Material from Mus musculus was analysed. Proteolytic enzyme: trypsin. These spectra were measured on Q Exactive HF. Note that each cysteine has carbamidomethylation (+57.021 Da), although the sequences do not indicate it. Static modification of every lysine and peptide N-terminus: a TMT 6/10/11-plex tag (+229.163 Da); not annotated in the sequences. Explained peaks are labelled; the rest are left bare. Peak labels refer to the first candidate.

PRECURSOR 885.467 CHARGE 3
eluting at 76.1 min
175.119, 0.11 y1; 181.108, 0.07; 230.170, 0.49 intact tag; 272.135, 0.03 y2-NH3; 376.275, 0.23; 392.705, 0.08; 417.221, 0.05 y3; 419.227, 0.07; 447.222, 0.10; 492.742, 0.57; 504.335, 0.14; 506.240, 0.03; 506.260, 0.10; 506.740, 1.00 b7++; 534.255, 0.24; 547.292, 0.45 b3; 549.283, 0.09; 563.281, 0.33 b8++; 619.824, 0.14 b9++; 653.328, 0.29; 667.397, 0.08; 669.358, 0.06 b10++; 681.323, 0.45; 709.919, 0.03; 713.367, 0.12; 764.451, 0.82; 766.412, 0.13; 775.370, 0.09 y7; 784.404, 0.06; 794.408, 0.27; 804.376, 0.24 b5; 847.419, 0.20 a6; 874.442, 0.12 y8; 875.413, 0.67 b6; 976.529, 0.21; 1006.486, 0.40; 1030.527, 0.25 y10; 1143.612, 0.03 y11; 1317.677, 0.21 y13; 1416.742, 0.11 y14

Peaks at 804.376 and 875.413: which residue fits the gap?
That is a gap of 71.037, so it matches alanine (A) (residue mass 71.037).

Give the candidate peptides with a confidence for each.
STEPCAHLLVSSIGVVGTAEQNR
Reliability: 0.99

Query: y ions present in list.
y1, y3, y7, y8, y10, y11, y13 and y14.

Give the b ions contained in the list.
b3, b5, b6, b7, b8, b9 and b10.

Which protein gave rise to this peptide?
D-dopachrome decarboxylase (Ddt, O35215), residues 53 to 75; the same sequence is also encoded elsewhere (other genes: 1).

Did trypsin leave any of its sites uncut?
None.